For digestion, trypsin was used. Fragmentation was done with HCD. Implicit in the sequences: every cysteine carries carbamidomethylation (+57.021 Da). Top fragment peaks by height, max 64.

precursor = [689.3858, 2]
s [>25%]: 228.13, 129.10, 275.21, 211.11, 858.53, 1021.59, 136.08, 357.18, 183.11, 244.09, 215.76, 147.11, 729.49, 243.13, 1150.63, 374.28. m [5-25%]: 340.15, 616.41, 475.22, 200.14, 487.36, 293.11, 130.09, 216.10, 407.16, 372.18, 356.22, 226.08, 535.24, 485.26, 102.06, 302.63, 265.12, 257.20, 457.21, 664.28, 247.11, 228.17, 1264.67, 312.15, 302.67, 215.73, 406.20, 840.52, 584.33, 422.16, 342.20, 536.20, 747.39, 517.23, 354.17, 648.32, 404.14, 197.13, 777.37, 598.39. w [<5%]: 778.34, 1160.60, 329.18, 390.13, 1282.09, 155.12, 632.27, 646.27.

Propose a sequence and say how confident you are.
LNEYEIELVKK
Reliability: 99%

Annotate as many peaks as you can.
ion	m/z
Imm-E	102.06
y1-H2O+	129.10
y1-NH3+	130.09
Imm-Y	136.08
y1+	147.11
a2+	200.14
b2-NH3+	211.11
int. NE-CO	216.10
int. NE-H2O	226.08
b2+	228.13
int. VK	228.17
int. EI	243.13
int. NE	244.09
y2-H2O+	257.20
int. EY-CO	265.12
y2+	275.21
int. EY	293.11
a3+	329.18
b3-NH3+	340.15
int. ELV	342.20
int. EIE-H2O	354.17
int. IEL	356.22
b3+	357.18
int. EIE	372.18
y3+	374.28
int. EYE-H2O	404.14
int. YEI	406.20
int. NEY	407.16
int. EYE	422.16
int. EIEL	485.26
y4+	487.36
int. EYEI	535.24
int. NEYE	536.20
y5-H2O+	598.39
y5+	616.41
y6+	729.49
y7-H2O+	840.52
y7+	858.53
y8+	1021.59
y9+	1150.63
y10+	1264.67

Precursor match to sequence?
The error is +1.4 ppm relative to the theoretical m/z of 689.3848.

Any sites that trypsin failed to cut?
Missed sites: 1, after K10.

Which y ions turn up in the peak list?
y1, y2, y3, y4, y5, y6, y7, y8, y9 and y10.

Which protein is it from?
Malate dehydrogenase (EmuJ_001185000, A0A068Y0L2), residues 309 to 319.